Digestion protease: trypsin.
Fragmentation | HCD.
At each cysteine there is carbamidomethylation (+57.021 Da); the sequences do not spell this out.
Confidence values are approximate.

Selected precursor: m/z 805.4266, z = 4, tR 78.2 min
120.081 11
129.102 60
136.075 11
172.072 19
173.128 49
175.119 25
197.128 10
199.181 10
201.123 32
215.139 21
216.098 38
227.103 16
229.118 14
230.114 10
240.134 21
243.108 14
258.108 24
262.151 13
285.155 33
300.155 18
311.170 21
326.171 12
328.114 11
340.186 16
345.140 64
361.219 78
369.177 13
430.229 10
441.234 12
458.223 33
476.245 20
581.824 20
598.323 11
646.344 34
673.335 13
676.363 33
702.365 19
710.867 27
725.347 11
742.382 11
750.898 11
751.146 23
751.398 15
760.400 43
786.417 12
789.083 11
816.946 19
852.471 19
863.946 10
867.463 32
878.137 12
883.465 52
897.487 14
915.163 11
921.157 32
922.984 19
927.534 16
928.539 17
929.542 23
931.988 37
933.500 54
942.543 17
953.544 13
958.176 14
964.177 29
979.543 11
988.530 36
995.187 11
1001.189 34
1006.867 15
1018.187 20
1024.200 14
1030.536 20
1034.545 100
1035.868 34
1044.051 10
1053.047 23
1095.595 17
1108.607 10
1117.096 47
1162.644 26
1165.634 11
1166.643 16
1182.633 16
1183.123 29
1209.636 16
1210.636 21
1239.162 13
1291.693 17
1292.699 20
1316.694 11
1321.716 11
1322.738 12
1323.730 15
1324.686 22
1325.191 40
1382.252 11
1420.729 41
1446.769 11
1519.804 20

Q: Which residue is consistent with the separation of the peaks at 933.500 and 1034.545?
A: Here the gap is 101.045, a match for threonine (T) with its residue mass of 101.048.

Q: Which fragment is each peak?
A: internal GN at 172.072, a2 at 173.128, y1 at 175.119, internal TL-H2O at 197.128, b2 at 201.123, internal TL at 215.139, internal SQ at 216.098, internal VE at 229.118, y4-NH3++ at 230.114, internal QE at 258.108, y2 at 262.151, internal IGN at 285.155, internal EIG at 300.155, b3-H2O at 311.170, internal SQE at 345.140, y3 at 361.219, a4 at 430.229, b4 at 458.223, y4 at 476.245, y10++ at 581.824, y11++ at 646.344, y6 at 676.363, y18+++ at 702.365, y12++ at 710.867, b7-NH3 at 725.347, b7 at 742.382, y13-H2O++ at 751.398, y13++ at 760.400, y14++ at 816.946, y15++ at 867.463, y23+++ at 883.465, b24+++ at 915.163, y24+++ at 921.157, y16-H2O++ at 922.984, y16++ at 931.988, y8 at 933.500, y25+++ at 964.177, y17++ at 988.530, y26+++ at 1006.867, y9 at 1034.545, y27+++ at 1035.868, y18-H2O++ at 1044.051, y18++ at 1053.047, y19++ at 1117.096, y10 at 1162.644, y20++ at 1182.633, y21++ at 1239.162, y11 at 1291.693, y11 isotope at 1292.699, y23++ at 1324.686, y23++ isotope at 1325.191, y12 at 1420.729, y13 at 1519.804

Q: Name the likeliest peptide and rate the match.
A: ISQEIGNLMKEIETLVEEKTKESLDVSR
Certainty: high, 99%

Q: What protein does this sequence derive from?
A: Prolyl 3-hydroxylase 1 (P3H1, Q32P28), residues 417 to 444.

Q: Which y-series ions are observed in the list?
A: y1, y2, y3, y4, y6, y8, y9, y10, y11, y12, y13, y14, y15, y16, y17, y18, y19, y20, y21, y23, y24, y25, y26 and y27.

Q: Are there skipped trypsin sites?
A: The sequence shows 3: after K10, K19 and K21.

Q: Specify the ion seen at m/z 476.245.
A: The ion at m/z 476.245 is y4, corresponding to the last 4 residues (DVSR), charge 1+.